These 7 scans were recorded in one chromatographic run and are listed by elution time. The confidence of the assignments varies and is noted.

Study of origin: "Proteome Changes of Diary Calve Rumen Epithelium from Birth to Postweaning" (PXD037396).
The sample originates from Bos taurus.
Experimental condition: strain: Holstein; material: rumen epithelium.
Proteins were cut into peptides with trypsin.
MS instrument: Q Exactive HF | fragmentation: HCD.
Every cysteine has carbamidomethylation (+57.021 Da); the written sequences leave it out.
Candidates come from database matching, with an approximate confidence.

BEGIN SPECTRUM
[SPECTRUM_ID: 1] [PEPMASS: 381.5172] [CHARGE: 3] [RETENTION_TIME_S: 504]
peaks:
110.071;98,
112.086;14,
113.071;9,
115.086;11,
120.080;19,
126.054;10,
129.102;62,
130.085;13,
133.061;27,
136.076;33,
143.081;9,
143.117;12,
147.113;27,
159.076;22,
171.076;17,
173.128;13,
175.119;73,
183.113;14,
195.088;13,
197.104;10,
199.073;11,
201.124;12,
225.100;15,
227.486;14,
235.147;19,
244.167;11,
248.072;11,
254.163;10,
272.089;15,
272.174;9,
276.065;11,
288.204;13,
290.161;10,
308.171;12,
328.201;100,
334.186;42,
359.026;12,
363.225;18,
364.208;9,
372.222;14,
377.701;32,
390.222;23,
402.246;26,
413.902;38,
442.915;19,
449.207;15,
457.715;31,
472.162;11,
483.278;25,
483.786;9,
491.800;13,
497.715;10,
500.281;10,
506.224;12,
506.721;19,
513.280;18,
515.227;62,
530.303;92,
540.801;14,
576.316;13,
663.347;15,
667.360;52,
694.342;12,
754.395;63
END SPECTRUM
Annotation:
mz,ion
175.119,y1
288.204,y2
402.246,y3
530.303,y4
667.360,y5
334.186,y5²⁺
754.395,y6
377.701,y6²⁺
457.715,y7²⁺
515.227,y8²⁺
513.280,y4-NH3
449.207,y7-NH3²⁺
506.224,y8-H2O²⁺
506.721,y8-NH3²⁺
201.124,a2
197.104,int. SH-CO
225.100,int. SH
248.072,int. CS
276.065,int. DC
110.071,Imm-H
112.086,Imm-R-NH3
Putative IDs:
1) IDCSHQNLR (confident)
Modifications: only the fixed ones
Theoretical neutral mass: 1141.5298 Da
Share of listed intensity explained: 48%
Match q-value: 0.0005
From protein: Alpha-2-macroglobulin like 1 (A2ML1, F1MB32)
Peptide ends: one end was not made by the enzyme

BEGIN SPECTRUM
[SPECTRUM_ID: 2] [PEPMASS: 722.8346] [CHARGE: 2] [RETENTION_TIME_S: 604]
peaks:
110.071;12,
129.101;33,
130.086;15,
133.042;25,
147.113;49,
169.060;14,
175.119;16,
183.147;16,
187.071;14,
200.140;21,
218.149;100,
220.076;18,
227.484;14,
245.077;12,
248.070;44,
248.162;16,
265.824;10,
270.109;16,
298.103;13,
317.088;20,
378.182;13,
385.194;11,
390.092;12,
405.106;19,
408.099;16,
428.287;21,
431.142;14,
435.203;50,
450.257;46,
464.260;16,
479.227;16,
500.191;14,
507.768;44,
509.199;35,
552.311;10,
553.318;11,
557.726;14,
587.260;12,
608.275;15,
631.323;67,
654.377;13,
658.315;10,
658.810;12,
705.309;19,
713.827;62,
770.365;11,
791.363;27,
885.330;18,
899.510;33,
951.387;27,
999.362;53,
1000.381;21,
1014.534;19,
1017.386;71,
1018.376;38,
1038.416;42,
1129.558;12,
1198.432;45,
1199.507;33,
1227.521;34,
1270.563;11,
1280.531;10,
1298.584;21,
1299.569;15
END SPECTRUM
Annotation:
mz,ion
147.113,y1
218.149,y2
428.287,y4
899.510,y8
450.257,y8²⁺
1014.534,y9
507.768,y9²⁺
1129.558,y10
658.315,y12²⁺
187.071,b2
431.142,b4
1017.386,b9
509.199,b9²⁺
557.726,b10²⁺
1227.521,b11
129.101,y1-H2O
130.086,y1-NH3
200.140,y2-H2O
169.060,b2-H2O
298.103,b3-H2O
885.330,b8-H2O
999.362,b9-H2O
500.191,b9-H2O²⁺
1280.531,b12-H2O
713.827,p-H2O²⁺
245.077,int. ED
385.194,int. NRN
658.810,y12²⁺ iso1
Putative IDs:
1) EGEDN(deam)SNRNPIAK (probable)
Modifications: deamidation on N5
Theoretical neutral mass: 1443.6590 Da
Share of listed intensity explained: 51%
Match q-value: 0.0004
From protein: Desmoglein 3 (DSG3, E1BM91)

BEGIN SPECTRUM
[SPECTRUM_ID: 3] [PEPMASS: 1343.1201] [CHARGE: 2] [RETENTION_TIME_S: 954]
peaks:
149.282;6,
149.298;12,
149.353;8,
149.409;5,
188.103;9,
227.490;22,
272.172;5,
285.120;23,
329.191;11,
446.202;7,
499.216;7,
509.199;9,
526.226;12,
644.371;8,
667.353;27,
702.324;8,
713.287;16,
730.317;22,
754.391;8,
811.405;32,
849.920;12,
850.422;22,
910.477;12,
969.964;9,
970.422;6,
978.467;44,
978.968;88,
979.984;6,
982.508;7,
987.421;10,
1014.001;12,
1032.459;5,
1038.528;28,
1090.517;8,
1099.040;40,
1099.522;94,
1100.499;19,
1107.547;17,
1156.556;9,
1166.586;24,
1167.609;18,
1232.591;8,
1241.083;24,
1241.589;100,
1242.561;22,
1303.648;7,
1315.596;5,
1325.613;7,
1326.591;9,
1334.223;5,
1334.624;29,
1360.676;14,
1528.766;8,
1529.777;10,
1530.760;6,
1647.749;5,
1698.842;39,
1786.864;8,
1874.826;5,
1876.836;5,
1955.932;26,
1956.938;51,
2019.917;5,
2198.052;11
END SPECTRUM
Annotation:
mz,ion
272.172,y2
329.191,y3
667.353,y7
754.391,y8
811.405,y9
910.477,y10
1038.528,y12
1166.586,y13
1303.648,y14
1360.676,y15
1528.766,y17
1698.842,y19
849.920,y19²⁺
1955.932,y22
978.467,y22²⁺
1014.001,y23²⁺
1099.040,y25²⁺
1241.083,y28²⁺
730.317,b8
987.421,b11
1874.826,b21
969.964,y22-NH3²⁺
1090.517,y25-NH3²⁺
713.287,b8-NH3
702.324,a8
1334.624,p-NH3²⁺
285.120,int. P(ox)GN
499.216,int. P(ox)GAP(ox)GS
526.226,int. P(ox)GNP(ox)GA
850.422,y19²⁺ iso1
978.968,y22²⁺ iso1
1529.777,y17 iso1
1956.938,y22 iso1
Putative IDs:
1) GFP(ox)GNP(ox)GAP(ox)GSP(ox)GPAGHQGAVGSP(ox)GPAGPR (likely)

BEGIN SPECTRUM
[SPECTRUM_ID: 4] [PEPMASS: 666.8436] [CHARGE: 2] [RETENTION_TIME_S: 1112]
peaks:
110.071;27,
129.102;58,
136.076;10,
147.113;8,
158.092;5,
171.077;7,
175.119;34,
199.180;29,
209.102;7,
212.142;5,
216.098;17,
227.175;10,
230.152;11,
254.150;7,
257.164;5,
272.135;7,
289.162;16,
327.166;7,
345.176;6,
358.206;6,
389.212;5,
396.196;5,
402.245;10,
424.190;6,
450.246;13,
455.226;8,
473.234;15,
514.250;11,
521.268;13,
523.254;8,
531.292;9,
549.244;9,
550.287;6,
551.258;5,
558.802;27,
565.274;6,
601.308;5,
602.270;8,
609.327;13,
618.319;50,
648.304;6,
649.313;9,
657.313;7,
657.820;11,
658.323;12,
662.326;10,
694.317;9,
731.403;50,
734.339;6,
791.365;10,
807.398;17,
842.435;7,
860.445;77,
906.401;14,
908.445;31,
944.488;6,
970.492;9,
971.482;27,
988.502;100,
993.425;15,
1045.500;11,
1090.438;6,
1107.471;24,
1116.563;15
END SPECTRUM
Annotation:
mz,ion
175.119,y1
289.162,y2
402.245,y3
531.292,y4
618.319,y5
731.403,y6
860.445,y7
988.502,y8
558.802,y9²⁺
609.327,y10²⁺
345.176,b3
473.234,b4
158.092,y1-NH3
272.135,y2-NH3
842.435,y7-H2O
970.492,y8-H2O
971.482,y8-NH3
550.287,y9-NH3²⁺
327.166,b3-H2O
455.226,b4-H2O
514.250,b9-NH3²⁺
658.323,p-NH3²⁺
358.206,int. TKQ
Putative IDs:
1) N(deam)TKQEISEINR (confident)
Modifications: deamidation on N1
Theoretical neutral mass: 1331.6681 Da
Share of listed intensity explained: 51%
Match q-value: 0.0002

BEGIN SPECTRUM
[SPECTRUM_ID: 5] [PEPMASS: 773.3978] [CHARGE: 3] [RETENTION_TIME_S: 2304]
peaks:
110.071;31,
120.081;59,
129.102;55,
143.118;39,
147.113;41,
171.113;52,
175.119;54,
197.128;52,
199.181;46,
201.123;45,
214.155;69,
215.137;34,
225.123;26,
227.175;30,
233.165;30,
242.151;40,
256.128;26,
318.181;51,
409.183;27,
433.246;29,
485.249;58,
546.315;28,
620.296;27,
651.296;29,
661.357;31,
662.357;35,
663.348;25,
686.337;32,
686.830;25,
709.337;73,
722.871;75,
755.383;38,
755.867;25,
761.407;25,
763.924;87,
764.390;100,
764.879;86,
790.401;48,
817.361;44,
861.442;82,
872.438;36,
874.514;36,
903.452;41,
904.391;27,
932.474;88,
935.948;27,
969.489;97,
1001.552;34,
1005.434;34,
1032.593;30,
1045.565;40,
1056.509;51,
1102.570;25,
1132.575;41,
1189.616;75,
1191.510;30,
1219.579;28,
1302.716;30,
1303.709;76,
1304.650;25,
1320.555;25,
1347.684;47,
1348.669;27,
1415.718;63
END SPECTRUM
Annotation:
mz,ion
175.119,y1
872.438,y7
969.489,y8
485.249,y8²⁺
1219.579,y10
1415.718,y12
171.113,b2
318.181,b3
935.948,y16-NH3²⁺
143.118,a2
110.071,Imm-H
120.081,Imm-F
Putative IDs:
1) GIFIQTDKPVYSPGQEVHFR (probable)
Modifications: none
Theoretical neutral mass: 2317.1855 Da
Share of listed intensity explained: 21%
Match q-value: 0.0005
From protein: Alpha-2-macroglobulin like 1 (A2ML1, F1MB32)
Peptide ends: one end was not made by the enzyme

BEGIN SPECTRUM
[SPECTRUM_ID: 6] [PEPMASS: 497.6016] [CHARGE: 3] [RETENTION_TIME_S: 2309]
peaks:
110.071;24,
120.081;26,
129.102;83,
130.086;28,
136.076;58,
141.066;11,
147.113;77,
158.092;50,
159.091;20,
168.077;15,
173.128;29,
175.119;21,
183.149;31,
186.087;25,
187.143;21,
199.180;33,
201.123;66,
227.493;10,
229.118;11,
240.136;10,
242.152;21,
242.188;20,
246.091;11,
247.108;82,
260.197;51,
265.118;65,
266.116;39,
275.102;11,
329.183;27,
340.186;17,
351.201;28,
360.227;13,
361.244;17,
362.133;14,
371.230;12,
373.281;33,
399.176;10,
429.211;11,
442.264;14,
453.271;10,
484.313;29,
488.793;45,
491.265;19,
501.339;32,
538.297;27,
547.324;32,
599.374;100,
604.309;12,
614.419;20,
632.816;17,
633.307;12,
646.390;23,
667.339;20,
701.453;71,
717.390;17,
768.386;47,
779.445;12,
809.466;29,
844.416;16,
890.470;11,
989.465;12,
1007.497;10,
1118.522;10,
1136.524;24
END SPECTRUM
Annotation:
mz,ion
147.113,y1
360.227,y3
491.265,y4
844.416,y7
1007.497,y8
1136.524,y9
632.816,y10²⁺
484.313,b4
129.102,y1-H2O
130.086,y1-NH3
989.465,y8-H2O
1118.522,y9-H2O
199.180,a2
136.076,Imm-Y
Putative IDs:
1) LLKEYQ(-nh3)ELMNVK (likely)

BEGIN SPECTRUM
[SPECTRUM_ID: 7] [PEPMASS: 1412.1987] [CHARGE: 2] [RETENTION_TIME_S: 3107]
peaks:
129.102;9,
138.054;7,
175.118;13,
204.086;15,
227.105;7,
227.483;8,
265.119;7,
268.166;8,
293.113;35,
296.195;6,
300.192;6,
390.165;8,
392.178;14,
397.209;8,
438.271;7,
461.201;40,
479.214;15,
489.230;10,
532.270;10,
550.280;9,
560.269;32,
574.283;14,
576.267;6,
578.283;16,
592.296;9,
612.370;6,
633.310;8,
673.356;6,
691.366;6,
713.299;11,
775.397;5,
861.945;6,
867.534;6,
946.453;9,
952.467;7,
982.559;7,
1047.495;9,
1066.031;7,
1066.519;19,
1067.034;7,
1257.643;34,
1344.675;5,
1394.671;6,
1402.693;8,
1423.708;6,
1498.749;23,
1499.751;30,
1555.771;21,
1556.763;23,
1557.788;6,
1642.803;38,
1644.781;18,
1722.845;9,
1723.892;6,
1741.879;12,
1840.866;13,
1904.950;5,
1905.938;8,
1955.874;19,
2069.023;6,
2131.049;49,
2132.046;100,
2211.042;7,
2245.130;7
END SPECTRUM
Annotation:
mz,ion
175.118,y1
532.270,y4
633.310,y5
775.397,y7
946.453,y9
1047.495,y10
1257.643,y12
1344.675,y13
1498.749,y15
1555.771,y16
1642.803,y17
1741.879,y18
1904.950,y19
2131.049,y21
1066.031,y21²⁺
293.113,b2
392.178,b3
479.214,b4
578.283,b5
691.366,b6
1723.892,y18-H2O
461.201,b4-H2O
560.269,b5-H2O
673.356,b6-H2O
265.119,a2
1402.693,p-NH3²⁺
227.105,int. PE
300.192,int. SVI
390.165,int. PEY
576.267,int. PEYVS
1499.751,y15 iso1
1556.763,y16 iso1
1905.938,y19 iso1
2132.046,y21 iso1
Putative IDs:
1) YEVSVIPEYVSGPGSPLTGNAATEEVR picked at isotope +2 (confident)
Modifications: none
Theoretical neutral mass: 2820.3818 Da
Share of listed intensity explained: 69%
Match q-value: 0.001
From protein: Collagen alpha-1(XII) chain (COL12A1, F1N401)